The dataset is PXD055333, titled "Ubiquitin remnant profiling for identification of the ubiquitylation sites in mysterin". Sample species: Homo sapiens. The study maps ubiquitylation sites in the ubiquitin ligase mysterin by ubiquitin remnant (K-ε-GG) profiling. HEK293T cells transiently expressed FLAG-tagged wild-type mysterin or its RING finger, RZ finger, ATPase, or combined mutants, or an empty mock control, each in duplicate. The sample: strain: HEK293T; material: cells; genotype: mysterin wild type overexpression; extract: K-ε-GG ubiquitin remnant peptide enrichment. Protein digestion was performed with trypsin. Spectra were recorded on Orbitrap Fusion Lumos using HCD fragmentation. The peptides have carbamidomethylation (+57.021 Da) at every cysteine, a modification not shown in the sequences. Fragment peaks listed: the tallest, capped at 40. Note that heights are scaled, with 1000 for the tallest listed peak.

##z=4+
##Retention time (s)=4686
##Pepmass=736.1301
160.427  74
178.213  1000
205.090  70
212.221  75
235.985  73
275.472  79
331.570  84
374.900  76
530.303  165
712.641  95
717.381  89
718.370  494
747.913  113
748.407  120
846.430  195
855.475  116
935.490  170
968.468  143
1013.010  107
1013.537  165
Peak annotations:
ion	m/z
y_5	530.303
y_7	718.370
y_8	846.430
b_14^2+	747.913
b_20^2+	1013.010
Proposed peptide: FLEHLSGAGK[GG]AIGVLTSGGDAQGMNAAVR
Estimated probability: 0.60
Neutral mass: 2940.491 Da